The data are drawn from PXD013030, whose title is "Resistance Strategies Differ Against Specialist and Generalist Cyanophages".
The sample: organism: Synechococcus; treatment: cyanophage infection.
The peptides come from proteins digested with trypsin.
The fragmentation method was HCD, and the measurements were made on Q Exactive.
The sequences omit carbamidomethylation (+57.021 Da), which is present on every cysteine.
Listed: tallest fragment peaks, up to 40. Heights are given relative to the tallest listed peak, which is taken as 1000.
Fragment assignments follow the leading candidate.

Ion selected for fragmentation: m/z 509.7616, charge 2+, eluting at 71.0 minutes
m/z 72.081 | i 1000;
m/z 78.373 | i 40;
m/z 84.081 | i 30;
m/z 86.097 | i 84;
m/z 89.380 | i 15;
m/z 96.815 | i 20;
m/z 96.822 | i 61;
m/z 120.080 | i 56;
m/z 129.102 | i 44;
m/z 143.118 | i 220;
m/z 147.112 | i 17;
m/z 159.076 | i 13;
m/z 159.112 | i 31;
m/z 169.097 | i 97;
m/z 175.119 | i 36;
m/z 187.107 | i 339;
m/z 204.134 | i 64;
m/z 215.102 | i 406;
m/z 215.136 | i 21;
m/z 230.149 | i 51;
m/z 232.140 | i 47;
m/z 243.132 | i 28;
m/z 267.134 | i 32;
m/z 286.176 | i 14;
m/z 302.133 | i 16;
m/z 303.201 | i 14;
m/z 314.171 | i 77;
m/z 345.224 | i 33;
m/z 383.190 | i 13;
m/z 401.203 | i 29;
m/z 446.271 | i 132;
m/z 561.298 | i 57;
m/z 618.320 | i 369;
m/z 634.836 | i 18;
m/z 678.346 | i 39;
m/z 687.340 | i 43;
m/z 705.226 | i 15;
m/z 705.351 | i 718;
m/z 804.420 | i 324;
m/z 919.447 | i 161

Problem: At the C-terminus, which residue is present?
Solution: R, arginine.

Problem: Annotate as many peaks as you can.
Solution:
175.119: y1 +R
232.140: y2 +G
345.224: y3 +I
446.271: y4 +T
561.298: y5 +D
618.320: y6 +G
705.351: y7 +S
804.420: y8 +V
919.447: y9 +D
215.102: b2 +VD
314.171: b3 +V
401.203: b4 +S
687.340: y7-H2O
383.190: b4-H2O
187.107: a2
286.176: a3
302.133: int(DVS)
72.081: Imm-V
86.097: Imm-L/I

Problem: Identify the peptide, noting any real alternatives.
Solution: VDVSGDTIGR
Match probability: 0.99

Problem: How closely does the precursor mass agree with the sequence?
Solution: Theory gives m/z 509.7618; the error is then -0.4 ppm.

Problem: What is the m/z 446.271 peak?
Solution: At m/z 446.271: y4, corresponding to the last 4 residues (TIGR), charge 1+.

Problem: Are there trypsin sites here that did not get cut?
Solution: There are none.

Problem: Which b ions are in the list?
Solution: b2, b3 and b4.